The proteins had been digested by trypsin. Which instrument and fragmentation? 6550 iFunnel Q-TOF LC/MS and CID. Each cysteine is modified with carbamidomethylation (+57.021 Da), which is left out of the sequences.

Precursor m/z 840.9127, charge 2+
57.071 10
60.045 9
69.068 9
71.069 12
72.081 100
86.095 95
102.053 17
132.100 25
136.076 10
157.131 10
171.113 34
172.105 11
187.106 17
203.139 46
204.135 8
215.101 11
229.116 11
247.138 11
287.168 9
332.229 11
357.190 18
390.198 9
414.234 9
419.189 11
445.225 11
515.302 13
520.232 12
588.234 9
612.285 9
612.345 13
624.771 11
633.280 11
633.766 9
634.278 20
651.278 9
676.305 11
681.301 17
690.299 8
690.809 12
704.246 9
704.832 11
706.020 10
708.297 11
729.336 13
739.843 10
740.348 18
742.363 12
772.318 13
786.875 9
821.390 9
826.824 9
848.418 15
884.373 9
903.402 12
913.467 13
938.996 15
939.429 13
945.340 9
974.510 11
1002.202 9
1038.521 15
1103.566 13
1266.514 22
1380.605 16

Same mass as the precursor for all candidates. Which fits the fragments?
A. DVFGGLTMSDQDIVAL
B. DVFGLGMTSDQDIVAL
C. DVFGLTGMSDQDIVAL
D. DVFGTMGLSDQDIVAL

Answer: D

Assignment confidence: secure, 99%
Peak labels: 60.045 immonium S; 72.081 immonium V; 86.095 immonium L/I; 132.100 y1; 187.106 a2; 203.139 y2; 215.101 b2; 419.189 b4; 520.232 b5; 633.280 b6-H2O; 651.278 b6; 690.299 b7-H2O; 708.297 b7; 821.390 b8; 1266.514 b12